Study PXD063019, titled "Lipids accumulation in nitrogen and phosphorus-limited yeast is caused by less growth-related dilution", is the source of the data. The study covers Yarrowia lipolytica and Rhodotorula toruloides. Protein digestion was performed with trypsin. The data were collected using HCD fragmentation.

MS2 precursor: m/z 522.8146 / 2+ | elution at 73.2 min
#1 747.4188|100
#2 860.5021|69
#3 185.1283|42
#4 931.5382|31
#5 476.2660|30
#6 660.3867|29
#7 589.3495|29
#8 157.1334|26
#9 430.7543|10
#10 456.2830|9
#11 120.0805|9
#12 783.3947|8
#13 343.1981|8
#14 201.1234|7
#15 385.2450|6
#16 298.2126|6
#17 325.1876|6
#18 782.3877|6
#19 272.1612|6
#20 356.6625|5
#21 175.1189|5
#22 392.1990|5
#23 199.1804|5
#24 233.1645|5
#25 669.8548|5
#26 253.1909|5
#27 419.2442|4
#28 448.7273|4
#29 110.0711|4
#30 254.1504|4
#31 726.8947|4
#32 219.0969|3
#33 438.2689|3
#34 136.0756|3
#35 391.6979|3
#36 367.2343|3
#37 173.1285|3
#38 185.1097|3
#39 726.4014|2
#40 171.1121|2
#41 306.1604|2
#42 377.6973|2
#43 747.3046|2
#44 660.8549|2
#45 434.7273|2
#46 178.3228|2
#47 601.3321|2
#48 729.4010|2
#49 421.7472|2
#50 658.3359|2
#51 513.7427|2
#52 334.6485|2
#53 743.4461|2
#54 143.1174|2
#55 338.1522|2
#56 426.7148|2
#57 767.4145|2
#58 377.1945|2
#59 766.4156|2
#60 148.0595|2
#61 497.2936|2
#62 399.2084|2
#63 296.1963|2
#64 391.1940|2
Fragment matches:
175.1189: y1
306.1604: y2
419.2442: y3
476.2660: y4
589.3495: y5
660.3867: y6
747.4188: y7
860.5021: y8
430.7543: y8++
931.5382: y9
185.1283: b2
298.2126: b3
385.2450: b4
456.2830: b5
729.4010: y7-H2O
421.7472: y8-H2O++
367.2343: b4-H2O
438.2689: b5-H2O
157.1334: a2
143.1174: int. LG-CO
171.1121: int. LG
173.1285: int. IS-CO
201.1234: int. IS
254.1504: int. AIS-H2O
272.1612: int. AIS
343.1981: int. AISA
Interpretation: IAISALGLMR
Est. probability: 0.99
Molecular formula: C46H85N13O12S
Theoretical neutral mass: 1043.6161 Da
Precursor mass error: -1.4 ppm
Intensity explained: 78%
Bond coverage: 9 of 9
Precursor neutral mass: 1043.615 Da